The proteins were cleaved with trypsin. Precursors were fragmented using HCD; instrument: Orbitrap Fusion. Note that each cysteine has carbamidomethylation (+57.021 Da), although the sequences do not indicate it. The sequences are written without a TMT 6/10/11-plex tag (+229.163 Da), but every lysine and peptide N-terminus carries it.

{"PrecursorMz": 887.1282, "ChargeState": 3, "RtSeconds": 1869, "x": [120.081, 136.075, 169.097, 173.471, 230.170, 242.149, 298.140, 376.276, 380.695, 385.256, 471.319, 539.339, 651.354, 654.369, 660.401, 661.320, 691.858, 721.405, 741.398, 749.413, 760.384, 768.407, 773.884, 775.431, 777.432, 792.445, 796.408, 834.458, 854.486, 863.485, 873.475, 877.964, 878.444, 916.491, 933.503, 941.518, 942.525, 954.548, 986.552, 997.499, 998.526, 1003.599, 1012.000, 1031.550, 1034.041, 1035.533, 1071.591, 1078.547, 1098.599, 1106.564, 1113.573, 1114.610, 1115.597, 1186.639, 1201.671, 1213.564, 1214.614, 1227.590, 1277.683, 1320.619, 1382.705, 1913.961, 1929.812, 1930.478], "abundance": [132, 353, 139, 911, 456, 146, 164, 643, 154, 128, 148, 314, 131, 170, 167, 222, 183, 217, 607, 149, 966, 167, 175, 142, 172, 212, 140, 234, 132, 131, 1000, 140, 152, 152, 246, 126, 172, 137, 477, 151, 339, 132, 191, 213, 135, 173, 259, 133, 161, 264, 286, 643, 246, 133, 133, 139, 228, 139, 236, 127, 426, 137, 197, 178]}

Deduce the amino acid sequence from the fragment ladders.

Neutral mass 2658.363 Da (precursor m/z 887.1282, 3+).

The y series goes from the C-terminus, and its starting value is water plus a proton (19.018):
y1 376.276: +357.258 = K(+229.16)
y2 539.339: +163.063 = Y
y3 654.369: +115.030 = D
y4 741.398: +87.029 = S
y5 854.486: +113.088 = L/I
y6 941.518: +87.032 = S
y7 998.526: +57.008 = G
y9 1214.614: +216.088 = a gap consistent with D + T, or E + S
y11 1382.705: +168.091 = a gap consistent with A + P
From: last y ion; to: whole peptide (MH+); difference: 1276.67 = an unresolved gap

Take a proton (1.007) as the start and read the b series from the N-terminus:
b ion 661.320: +660.313 = an unresolved gap
b ion 760.384: +99.064 = V
b ion 873.475: +113.091 = L/I
b ion 986.552: +113.077 = L/I
b ion 1114.610: +128.058 = Q
b ion 1277.683: +163.073 = Y

So far the sequence reads [660.313]VLLQY[168.091][216.088]GSLSDYK, with masses in place of the unread parts. L is written for L/I.

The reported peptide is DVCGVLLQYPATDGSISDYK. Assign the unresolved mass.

The gap of 660.313 is [TMT6plex]-DVC[Carbamidomethyl]G, calculated 660.310.
The gap of 168.091 is PA, calculated 168.090.
The gap of 216.088 is TD, calculated 216.075.
Whole peptide: calculated 2658.362 Da, measured 2658.363.

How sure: 99%
Assignments: Imm-Y = 136.075; internal PA = 169.097; cleaved tag = 230.170; internal LQ = 242.149; y1 = 376.276; y2 = 539.339; y3 = 654.369; b4 = 661.320; y11^2 = 691.858; y4 = 741.398; b5 = 760.384; y5 = 854.486; b6 = 873.475; y6 = 941.518; b7 = 986.552; y7 = 998.526; y8 = 1113.573; b8 = 1114.610; y9 = 1214.614; b9 = 1277.683; y11 = 1382.705